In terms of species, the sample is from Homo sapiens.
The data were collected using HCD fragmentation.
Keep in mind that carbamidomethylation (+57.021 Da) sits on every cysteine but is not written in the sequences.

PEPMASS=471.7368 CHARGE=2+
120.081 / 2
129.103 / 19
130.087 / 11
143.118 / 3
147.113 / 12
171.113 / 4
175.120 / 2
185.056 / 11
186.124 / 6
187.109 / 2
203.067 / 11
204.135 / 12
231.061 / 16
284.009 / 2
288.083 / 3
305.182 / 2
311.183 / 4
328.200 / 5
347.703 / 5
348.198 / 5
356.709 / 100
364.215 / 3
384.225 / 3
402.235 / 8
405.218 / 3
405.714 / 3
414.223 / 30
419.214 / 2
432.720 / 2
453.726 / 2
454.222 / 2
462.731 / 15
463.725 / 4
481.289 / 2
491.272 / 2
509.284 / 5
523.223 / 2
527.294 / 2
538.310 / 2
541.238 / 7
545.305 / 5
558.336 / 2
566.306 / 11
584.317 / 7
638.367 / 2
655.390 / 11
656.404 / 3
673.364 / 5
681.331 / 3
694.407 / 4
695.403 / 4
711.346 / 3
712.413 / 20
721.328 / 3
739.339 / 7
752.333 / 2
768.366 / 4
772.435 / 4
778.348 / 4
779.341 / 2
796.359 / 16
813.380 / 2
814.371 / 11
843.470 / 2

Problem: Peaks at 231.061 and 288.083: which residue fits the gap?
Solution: For a gap of 57.022, the match is glycine (G), with residue mass 57.021.

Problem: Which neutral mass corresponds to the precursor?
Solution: That works out to 941.459 Da: (m/z − 1.00728) × 2.

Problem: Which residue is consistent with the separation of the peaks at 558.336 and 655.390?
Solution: The residue mass of proline (P) is 97.053, which matches the gap of 97.054.

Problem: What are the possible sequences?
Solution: DDGPRPTGK - 0.99

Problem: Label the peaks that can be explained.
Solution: y1-H2O 129.10 | y1-NH3 130.09 | y1 147.11 | y2-H2O 186.12 | y2-NH3 187.11 | a2 203.07 | y2 204.14 | b2 231.06 | b3 288.08 | y3 305.18 | internal GPR 311.18 | y6^2 328.20 | y7-H2O^2 347.70 | y7-NH3^2 348.20 | y7^2 356.71 | y4-H2O 384.23 | y4 402.24 | y8-H2O^2 405.22 | y8-NH3^2 405.71 | y8^2 414.22 | precursor-H2O^2 462.73 | internal PRPTG 509.28 | b5-H2O 523.22 | b5 541.24 | y5 558.34 | y6-NH3 638.37 | y6 655.39 | y7-H2O 694.41 | a7 711.35 | y7 712.41 | b7-H2O 721.33 | b7 739.34 | a8 768.37 | b8-H2O 778.35 | b8-NH3 779.34 | b8 796.36

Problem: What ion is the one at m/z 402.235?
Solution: That's y4 at m/z 402.235, in other words the last 4 residues (PTGK), charge 1+.